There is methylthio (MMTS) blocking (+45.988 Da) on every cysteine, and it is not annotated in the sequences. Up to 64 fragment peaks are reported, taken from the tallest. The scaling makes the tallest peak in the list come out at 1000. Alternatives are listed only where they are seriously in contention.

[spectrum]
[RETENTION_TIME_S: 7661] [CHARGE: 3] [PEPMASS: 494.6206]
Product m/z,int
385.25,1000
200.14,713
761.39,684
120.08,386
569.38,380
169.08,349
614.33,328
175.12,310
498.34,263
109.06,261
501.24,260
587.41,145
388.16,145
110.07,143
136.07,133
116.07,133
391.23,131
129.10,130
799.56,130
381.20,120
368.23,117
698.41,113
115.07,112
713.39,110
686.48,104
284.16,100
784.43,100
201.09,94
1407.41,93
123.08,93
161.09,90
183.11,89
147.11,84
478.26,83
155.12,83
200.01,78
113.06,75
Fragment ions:
ion	m/z
y1 +R	175.12
y3 +PL	385.25
y4 +L	498.34
y5 +A	569.38
y6 +E	698.41
b3 +SYH	388.16
b4 +L	501.24
b5 +I	614.33
b6 +V	713.39
b7 +A	784.43
y3-NH3	368.23
int AE	201.09
imm. H	110.07
imm. Y	136.07
Plausible peptides:
1. SYHLIVAEALPLR 99%
Calculated monoisotopic mass: 1480.8402 Da
Mass error: -0.2 ppm
Bonds covered: 9 of 12
From protein: Uncharacterized protein YDR514C (YDR514C, Q04408)
Location: 239-251
Species: Saccharomyces cerevisiae
Neutral mass: 1480.840 Da
Residues whose order the peaks leave open: S1-H3, P11-L12

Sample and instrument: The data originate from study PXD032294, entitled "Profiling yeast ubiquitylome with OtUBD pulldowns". Sample species: Saccharomyces cerevisiae. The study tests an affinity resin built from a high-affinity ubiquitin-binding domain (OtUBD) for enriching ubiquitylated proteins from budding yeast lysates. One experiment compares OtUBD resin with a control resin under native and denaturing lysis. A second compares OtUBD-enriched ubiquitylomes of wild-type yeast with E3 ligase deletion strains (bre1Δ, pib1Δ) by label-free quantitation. Conditions of this sample: material: whole cell lysate, affinity pulldown eluate; medium: YPD; time: mid-exponential phase. The digestion used trypsin. Instrument for these spectra: Q Exactive.